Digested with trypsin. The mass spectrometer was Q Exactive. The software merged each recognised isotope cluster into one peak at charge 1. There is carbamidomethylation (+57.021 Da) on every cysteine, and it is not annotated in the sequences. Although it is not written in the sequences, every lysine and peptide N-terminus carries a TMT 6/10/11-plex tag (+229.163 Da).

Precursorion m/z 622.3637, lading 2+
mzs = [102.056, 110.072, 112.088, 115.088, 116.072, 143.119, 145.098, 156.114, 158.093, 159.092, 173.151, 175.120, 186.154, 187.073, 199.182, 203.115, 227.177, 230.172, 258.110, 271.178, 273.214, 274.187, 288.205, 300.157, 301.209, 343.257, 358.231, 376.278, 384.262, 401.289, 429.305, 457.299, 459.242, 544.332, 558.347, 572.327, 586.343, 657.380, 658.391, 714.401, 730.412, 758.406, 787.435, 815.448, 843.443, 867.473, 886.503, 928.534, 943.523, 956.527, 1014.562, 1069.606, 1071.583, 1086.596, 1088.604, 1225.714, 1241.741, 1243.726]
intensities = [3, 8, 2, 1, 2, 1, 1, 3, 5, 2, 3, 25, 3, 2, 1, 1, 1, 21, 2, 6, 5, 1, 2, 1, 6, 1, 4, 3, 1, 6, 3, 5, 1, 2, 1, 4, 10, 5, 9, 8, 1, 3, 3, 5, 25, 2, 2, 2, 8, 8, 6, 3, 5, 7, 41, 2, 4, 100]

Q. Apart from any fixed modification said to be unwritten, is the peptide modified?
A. None.

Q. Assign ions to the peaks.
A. y1 (175.120), y2 (288.205), y3 (401.289), y6 (658.391), y7 (787.435), y8 (886.503), y9 (943.523), b1 (301.209), b2 (358.231), b3 (457.299), b4 (586.343), b5 (657.380), b6 (714.401), b7 (843.443), b8 (956.527), b9 (1069.606), y1-NH3 (158.093), y2-NH3 (271.178), y3-NH3 (384.262), a1 (273.214), a3 (429.305), a4 (558.347), a7 (815.448), a8 (928.534), precursor (1243.726), internal EAG (258.110), internal VEA (300.157), immonium E (102.056), immonium R-NH3 (112.088), intact tag (230.172)

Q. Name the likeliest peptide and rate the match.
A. AGVEAGEIIR
Chance of being right: 0.99

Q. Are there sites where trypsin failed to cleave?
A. Zero.